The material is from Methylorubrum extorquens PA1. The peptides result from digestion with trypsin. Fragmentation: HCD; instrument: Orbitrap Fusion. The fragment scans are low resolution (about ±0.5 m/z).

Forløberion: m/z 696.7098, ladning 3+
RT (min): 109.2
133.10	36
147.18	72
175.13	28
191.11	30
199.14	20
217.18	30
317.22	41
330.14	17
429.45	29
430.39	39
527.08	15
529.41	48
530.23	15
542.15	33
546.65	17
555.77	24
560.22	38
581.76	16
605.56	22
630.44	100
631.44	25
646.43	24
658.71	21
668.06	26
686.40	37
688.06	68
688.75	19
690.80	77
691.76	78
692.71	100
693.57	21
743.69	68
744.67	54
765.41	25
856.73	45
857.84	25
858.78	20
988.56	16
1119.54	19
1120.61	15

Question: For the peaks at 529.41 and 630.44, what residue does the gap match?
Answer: The distance between the peaks is 101.03, which fits the residue mass of threonine (T), 101.05.

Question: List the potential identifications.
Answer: {"LMSEVPEMSDIIITVLAAR": 0.99}

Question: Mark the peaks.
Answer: 175.13 = y1, 317.22 = y3, 430.39 = y4, 529.41 = y5, 630.44 = y6, 743.69 = y7, 856.73 = y8, 765.41 = y14++, 1119.54 = b10, 217.18 = a2, 560.22 = b10++ or b5, 690.80 = precursor-H2O+++, 530.23 = y5 iso1, 631.44 = y6 iso1, 857.84 = y8 iso1, 1120.61 = b10 iso1

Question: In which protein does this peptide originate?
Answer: Thioredoxin reductase (KEC54_25210, A0AAX3WDQ8), residues 113 to 131 (not unique: other genes encoding it, 2).

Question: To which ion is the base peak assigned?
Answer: m/z: 630.44 | Ion: y6 | Description: the last 6 residues (TVLAAR), charge 1+

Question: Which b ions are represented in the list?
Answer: b10.

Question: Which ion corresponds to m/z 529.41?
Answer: Peak m/z 529.41 -> y5: the last 5 residues (VLAAR), charge 1+.